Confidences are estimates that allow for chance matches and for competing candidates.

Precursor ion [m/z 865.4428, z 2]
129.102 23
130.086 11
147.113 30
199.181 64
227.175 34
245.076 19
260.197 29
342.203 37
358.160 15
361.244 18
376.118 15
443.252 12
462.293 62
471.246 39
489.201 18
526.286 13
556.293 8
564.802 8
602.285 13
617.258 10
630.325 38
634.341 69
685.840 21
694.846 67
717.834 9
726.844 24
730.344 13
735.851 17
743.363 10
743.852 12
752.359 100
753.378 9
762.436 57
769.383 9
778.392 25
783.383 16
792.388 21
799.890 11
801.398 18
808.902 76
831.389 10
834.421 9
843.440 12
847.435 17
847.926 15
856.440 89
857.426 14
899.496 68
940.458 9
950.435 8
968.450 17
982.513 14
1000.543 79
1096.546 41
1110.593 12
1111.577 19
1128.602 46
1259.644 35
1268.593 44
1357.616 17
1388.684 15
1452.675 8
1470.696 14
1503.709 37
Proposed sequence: ILDEMQTHKGDTTLK
ID confidence: very high, 99%
Modified residues: none; Formula: C73H124N20O26S; Error: -0.3 ppm; Share of listed intensity explained: 88%; Backbone bonds with an ion: 13 of 14; Source protein: Bifunctional purine biosynthesis protein PurH (purH, B2URE6); Observed mass: 1728.871 Da; Stretches of unproven order: G10-D11
Fragment annotation:
129.102 → y1-H2O
130.086 → y1-NH3
147.113 → y1
199.181 → a2
227.175 → b2
245.076 → internal DE
260.197 → y2
342.203 → b3
358.160 → internal LDE
361.244 → y3
376.118 → internal DEM
443.252 → a4
462.293 → y4
471.246 → b4
489.201 → internal LDEM
556.293 → y10-NH3++
564.802 → y10++
602.285 → b5
630.325 → y11++
634.341 → y6
685.840 → y12-H2O++
694.846 → y12++
726.844 → b13-H2O++
730.344 → b6
735.851 → b13++
743.852 → y13-NH3++
752.359 → y13++
762.436 → y7
783.383 → b14-H2O++
792.388 → b14++
799.890 → y14-H2O++
808.902 → y14++
831.389 → b7
856.440 → precursor-H2O++
899.496 → y8
940.458 → a8
950.435 → b8-H2O
968.450 → b8
1000.543 → y9
1096.546 → b9
1110.593 → y10-H2O
1111.577 → y10-NH3
1128.602 → y10
1259.644 → y11
1268.593 → b11
1388.684 → y12
1452.675 → b13-H2O
1470.696 → b13
1503.709 → y13

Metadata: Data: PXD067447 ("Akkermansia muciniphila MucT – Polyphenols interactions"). The origin of the sample is Akkermansia muciniphila ATCC BAA-835. Conditions of this sample: strain: MucT (ATCC BAA-835); material: cells; medium: basal medium; treatment: vehicle control; time: 12 h. The peptides come from proteins digested with trypsin. MS2 spectra: HCD, acquired on Orbitrap Exploris 480.